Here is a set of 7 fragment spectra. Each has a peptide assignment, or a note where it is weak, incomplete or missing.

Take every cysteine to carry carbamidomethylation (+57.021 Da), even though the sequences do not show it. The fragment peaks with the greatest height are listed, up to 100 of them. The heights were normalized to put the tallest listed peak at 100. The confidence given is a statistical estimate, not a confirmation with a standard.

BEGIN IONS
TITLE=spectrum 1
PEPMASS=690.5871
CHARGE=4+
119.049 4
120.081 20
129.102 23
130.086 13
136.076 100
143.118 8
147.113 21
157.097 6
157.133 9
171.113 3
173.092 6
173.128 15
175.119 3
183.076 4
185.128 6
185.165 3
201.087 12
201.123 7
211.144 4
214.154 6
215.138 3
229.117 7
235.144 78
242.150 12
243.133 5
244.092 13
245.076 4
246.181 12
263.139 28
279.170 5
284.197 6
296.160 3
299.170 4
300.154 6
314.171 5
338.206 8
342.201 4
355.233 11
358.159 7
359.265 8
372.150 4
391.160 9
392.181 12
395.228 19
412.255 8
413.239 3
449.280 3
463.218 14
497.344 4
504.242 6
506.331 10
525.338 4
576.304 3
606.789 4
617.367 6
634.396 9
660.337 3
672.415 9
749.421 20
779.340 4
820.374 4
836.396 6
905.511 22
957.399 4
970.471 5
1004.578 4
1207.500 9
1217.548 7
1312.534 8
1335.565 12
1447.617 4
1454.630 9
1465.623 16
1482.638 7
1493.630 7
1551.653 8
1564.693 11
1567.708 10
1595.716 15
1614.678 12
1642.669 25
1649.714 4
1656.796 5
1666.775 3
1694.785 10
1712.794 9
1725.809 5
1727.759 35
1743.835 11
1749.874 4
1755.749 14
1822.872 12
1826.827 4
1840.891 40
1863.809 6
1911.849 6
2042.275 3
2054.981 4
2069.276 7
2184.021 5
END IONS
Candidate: no peptide assigned

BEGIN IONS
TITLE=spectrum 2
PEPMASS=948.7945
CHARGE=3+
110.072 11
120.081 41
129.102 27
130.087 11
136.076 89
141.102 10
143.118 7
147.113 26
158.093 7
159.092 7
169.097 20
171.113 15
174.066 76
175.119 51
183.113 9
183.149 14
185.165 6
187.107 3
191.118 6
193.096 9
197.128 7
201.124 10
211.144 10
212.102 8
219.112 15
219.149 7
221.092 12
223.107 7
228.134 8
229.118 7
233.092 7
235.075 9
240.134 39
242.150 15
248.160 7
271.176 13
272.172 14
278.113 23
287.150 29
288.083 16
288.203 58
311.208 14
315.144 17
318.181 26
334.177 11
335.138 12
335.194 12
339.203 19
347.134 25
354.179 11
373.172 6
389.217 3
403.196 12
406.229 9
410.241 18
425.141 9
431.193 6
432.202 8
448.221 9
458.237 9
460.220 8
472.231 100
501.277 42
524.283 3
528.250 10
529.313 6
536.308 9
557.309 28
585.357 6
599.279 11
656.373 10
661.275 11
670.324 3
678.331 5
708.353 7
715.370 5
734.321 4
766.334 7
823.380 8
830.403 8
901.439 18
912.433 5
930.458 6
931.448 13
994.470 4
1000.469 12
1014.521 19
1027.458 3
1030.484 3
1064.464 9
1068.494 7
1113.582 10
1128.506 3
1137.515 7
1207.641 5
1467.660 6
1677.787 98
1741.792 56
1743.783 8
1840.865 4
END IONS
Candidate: IGYNPAAVAFVPISGWHGDN(-nh3)M(ox)LEASTK
Certainty: 0.35
Alternative assignments: none in contention
Matched peaks: 147.11: y1; 248.16: y2; 335.19: y3; 406.23: y4; 1064.46: y10; 766.33: y14++; 1741.79: y16; 1840.87: y17; 994.47: y18++; 171.11: b2; 334.18: b3; 448.22: b4; 129.10: y1-H2O; 130.09: y1-NH3; 159.09: y3-H2O++; 1137.52: y11-CH4SO; 1467.66: y14-CH4SO; 1677.79: y16-CH4SO; 912.43: y17-NH3++; 431.19: b4-NH3; 528.25: b5-NH3; 599.28: b6-NH3; 670.32: b7-NH3; 143.12: a2; 240.13: internal PAA; 242.15: internal AAV; 318.18: internal VAF; 335.14: internal GYN; 339.20: internal PAAV; 354.18: internal NPAA; 389.22: internal AVAF; 410.24: internal PAAVA; 557.31: internal PAAVAF; 110.07: imm H; 120.08: imm F; 136.08: imm Y

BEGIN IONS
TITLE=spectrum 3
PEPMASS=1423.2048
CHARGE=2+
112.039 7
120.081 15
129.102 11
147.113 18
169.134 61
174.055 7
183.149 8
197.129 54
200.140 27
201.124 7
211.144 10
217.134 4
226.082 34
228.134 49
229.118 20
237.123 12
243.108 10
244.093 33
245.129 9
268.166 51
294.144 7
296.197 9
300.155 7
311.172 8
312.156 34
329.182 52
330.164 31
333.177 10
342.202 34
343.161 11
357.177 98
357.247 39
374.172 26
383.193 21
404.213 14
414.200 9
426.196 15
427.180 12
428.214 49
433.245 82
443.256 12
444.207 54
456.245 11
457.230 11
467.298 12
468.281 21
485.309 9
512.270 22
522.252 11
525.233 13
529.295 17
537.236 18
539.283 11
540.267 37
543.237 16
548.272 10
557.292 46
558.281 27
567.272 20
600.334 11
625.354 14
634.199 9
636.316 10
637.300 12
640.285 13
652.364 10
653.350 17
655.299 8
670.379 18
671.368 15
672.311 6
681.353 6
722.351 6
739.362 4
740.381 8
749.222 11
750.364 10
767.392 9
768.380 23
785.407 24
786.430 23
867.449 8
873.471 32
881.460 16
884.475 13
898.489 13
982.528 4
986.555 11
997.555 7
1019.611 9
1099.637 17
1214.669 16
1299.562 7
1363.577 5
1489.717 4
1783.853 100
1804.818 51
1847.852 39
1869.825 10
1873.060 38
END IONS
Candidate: NLTDLIDLVPNM(ox)CDDLLSSVDQPLK at M+1
Certainty: 0.99
Alternative assignments: none in contention
Order taken from the database: N1-L2, P10-M12, C13-D14, S19-V20, P23-L24
Matched peaks: 147.11: y1; 357.25: y3; 485.31: y4; 600.33: y5; 786.43: y7; 873.47: y8; 986.56: y9; 1099.64: y10; 1214.67: y11; 1489.72: y13; 1847.85: y16; 228.13: b2; 329.18: b3; 444.21: b4; 557.29: b5; 670.38: b6; 785.41: b7; 898.49: b8; 997.56: b9; 129.10: y1-H2O; 467.30: y4-H2O; 468.28: y4-NH3; 1783.85: y16-CH4SO; 311.17: b3-H2O; 312.16: b3-NH3; 426.20: b4-H2O; 427.18: b4-NH3; 539.28: b5-H2O; 540.27: b5-NH3; 652.36: b6-H2O; 653.35: b6-NH3; 767.39: b7-H2O; 768.38: b7-NH3; 881.46: b8-NH3; 200.14: a2; 529.30: a5; 330.16: internal LTD; 342.20: internal DLI; 343.16: internal VDQ; 457.23: internal DLID; 634.20: internal PNM(ox)CD; 749.22: internal PNM(ox)CDD

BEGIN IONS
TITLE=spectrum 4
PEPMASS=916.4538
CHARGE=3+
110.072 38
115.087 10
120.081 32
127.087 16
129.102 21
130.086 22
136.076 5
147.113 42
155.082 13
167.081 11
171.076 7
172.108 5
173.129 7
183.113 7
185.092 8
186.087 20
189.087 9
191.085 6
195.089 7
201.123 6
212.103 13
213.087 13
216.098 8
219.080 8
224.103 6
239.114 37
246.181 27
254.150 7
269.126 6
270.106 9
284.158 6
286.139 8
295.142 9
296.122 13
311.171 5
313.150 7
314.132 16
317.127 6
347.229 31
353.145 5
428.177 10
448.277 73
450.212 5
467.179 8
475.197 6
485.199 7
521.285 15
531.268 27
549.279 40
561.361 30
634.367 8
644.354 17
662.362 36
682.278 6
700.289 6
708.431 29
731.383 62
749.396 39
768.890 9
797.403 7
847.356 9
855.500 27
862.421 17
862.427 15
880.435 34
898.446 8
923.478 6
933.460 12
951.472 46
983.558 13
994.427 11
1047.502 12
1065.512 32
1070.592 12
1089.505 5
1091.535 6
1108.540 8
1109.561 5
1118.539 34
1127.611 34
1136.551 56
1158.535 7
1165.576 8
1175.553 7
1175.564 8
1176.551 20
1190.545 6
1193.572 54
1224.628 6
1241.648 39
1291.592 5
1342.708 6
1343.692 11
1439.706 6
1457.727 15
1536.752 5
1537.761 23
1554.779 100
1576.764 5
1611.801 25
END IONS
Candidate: HTGPGVLSMANAGPN(deam)TNGSQFFITTVK
Certainty: 0.75
Alternative assignments: HTGPGVLSMANAGPNTN(deam)GSQFFITTVK (0.20)
Matched peaks for the leading candidate: 147.11: y1; 246.18: y2; 347.23: y3; 448.28: y4; 561.36: y5; 708.43: y6; 855.50: y7; 983.56: y8; 1070.59: y9; 1127.61: y10; 1241.65: y11; 1342.71: y12; 1457.73: y13; 1554.78: y14; 1611.80: y15; 239.11: b2; 450.21: b5; 549.28: b6; 662.36: b7; 749.40: b8; 880.44: b9; 951.47: b10; 1065.51: b11; 1136.55: b12; 1193.57: b13; 129.10: y1-H2O; 130.09: y1-NH3; 1224.63: y11-NH3; 1439.71: y13-H2O; 1537.76: y14-NH3; 768.89: y14-H2O++; 797.40: y15-H2O++; 1091.54: y21-NH3++; 531.27: b6-H2O; 644.35: b7-H2O; 731.38: b8-H2O; 862.43: b9-H2O; 933.46: b10-H2O; 1047.50: b11-H2O; 1118.54: b12-H2O; 1175.56: b13-H2O; 1176.55: b13-NH3; 521.29: a6; 634.37: a7; 923.48: a10; 1165.58: a13; 127.09: internal GP-CO; 155.08: internal GP; 173.13: internal LS-CO; 183.11: internal LS-H2O; 185.09: internal PN(deam)-CO; 186.09: internal AN; 191.09: internal SM-CO; 201.12: internal LS; 212.10: internal GPG; 213.09: internal PN(deam); 216.10: internal TN; 219.08: internal SM; 254.15: internal PGV; 270.11: internal GPN(deam); 295.14: internal FF; 311.17: internal GPGV; 313.15: internal TGPG; 317.13: internal MAN; 428.18: internal PN(deam)TN; 485.20: internal PN(deam)TNG; 110.07: imm H; 120.08: imm F

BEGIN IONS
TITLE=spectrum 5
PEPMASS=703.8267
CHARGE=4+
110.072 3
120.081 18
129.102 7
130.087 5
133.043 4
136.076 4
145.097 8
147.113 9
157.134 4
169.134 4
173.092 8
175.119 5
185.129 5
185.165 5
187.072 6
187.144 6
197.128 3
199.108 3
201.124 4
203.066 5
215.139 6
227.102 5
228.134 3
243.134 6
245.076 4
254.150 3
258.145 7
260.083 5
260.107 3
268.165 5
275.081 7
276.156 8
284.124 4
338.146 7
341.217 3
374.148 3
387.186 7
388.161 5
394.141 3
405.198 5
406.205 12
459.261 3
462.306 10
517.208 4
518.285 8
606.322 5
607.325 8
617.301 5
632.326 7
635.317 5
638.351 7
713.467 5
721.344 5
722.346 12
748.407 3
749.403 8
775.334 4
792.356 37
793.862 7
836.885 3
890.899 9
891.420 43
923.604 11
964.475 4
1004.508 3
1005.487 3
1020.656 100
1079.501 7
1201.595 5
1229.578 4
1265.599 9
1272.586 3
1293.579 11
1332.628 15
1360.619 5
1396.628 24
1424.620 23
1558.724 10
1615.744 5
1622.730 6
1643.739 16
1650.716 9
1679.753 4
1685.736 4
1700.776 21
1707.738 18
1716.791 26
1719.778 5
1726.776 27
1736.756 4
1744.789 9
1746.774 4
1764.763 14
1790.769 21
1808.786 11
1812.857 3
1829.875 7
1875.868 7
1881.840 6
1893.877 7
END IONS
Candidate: no reliable match

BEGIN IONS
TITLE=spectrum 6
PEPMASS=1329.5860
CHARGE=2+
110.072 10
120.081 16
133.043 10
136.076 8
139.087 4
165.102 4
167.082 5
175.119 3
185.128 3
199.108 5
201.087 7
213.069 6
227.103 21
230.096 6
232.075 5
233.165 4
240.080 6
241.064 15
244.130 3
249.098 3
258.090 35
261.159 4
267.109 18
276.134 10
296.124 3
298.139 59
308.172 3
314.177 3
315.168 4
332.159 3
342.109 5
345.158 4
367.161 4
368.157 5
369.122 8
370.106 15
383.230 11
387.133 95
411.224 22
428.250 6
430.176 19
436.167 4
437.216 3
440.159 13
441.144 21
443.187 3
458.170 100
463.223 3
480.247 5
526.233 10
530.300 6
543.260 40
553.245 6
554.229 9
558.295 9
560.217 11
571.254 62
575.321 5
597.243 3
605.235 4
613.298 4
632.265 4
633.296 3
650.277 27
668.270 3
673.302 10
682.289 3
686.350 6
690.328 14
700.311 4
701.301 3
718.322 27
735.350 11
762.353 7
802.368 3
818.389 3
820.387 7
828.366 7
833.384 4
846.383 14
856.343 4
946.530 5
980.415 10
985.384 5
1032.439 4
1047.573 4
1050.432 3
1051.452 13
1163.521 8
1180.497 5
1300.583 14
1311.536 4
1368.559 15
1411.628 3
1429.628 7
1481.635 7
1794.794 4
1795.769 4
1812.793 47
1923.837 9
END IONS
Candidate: CPEALFQPSFLGMEACGIHETTY
Certainty: 0.99
Alternative assignments: none in contention
Precursor mass error: -1.0 ppm; Order taken from the database: C1-P2, P8-F10, G17-I18, H19-Y23
Matched peaks: 650.28: y5; 820.39: y7; 980.42: y8; 1051.45: y9; 1180.50: y10; 1311.54: y11; 1368.56: y12; 1481.64: y13; 1812.79: y16; 258.09: b2; 387.13: b3; 458.17: b4; 571.25: b5; 718.32: b6; 846.38: b7; 632.27: y5-H2O; 802.37: y7-H2O; 1794.79: y16-H2O; 1923.84: y17-NH3; 240.08: b2-H2O; 369.12: b3-H2O; 440.16: b4-H2O; 553.25: b5-H2O; 700.31: b6-H2O; 828.37: b7-H2O; 133.04: a1; 230.10: a2; 430.18: a4; 543.26: a5; 690.33: a6; 818.39: a7; 185.13: internal AL; 199.11: internal PE-CO; 201.09: internal EA; 227.10: internal PE; 232.08: internal AC; 233.17: internal LF-CO; 249.10: internal HE-H2O; 261.16: internal LF; 267.11: internal HE; 276.13: internal FQ; 298.14: internal PEA; 308.17: internal GIH; 332.16: internal PSF; 368.16: internal HET; 411.22: internal PEAL; 437.22: internal GIHE; 558.30: internal PEALF; 686.35: internal PEALFQ; 110.07: imm H; 120.08: imm F; 136.08: imm Y

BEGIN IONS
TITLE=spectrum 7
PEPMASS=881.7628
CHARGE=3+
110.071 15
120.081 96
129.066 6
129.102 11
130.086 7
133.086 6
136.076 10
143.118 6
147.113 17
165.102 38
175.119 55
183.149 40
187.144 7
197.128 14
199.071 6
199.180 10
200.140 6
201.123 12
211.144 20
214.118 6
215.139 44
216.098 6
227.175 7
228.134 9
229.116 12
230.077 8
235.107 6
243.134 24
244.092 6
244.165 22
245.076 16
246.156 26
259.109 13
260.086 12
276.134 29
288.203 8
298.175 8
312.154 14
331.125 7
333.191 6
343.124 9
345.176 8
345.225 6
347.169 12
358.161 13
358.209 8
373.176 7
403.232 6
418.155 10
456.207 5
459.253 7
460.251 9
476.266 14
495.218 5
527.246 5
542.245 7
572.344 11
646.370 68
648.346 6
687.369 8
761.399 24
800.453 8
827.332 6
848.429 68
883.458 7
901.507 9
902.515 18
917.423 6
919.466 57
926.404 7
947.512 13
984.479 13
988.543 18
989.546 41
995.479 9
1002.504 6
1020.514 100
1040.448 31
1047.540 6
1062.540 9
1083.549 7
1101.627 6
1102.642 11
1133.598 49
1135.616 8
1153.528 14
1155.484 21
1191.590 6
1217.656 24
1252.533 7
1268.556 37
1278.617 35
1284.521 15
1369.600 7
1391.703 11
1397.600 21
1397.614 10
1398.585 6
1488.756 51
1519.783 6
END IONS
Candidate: IEN(deam)HQGM(ox)VNLDEIITASDGIMVAR
Certainty: 0.98
Alternative assignments: none in contention
Precursor mass error: -0.5 ppm; Protein's organism: Spodoptera frugiperda; Order taken from the database: I1-E2, Q5-M7, G19-I20
Matched peaks: 175.12: y1; 246.16: y2; 345.23: y3; 476.27: y4; 646.37: y6; 761.40: y7; 848.43: y8; 919.47: y9; 1020.51: y10; 1133.60: y11; 243.13: b2; 358.16: b3; 495.22: b4; 827.33: b7; 926.40: b8; 1040.45: b9; 1153.53: b10; 1268.56: b11; 1397.60: b12; 1002.50: y10-H2O; 215.14: a2; 1369.60: a12; 199.18: internal II-CO; 200.14: internal NL-CO; 201.12: internal LD-CO; 214.12: internal VN; 227.18: internal II; 228.13: internal NL; 229.12: internal LD; 245.08: internal EN(deam); 260.09: internal SDG; 331.13: internal ASDG; 110.07: imm H

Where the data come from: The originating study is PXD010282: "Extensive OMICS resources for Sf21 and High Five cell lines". Species in the dataset: Spodoptera frugiperda and Trichoplusia ni. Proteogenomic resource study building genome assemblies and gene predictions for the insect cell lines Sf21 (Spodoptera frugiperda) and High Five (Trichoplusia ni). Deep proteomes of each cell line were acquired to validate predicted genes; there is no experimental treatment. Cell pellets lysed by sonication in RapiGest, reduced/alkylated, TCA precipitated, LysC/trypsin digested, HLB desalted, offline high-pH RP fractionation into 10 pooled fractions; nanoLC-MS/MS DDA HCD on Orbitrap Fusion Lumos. Proteins were subjected to digestion with trypsin. Charge deconvolution was applied to those fragments whose charge was readable.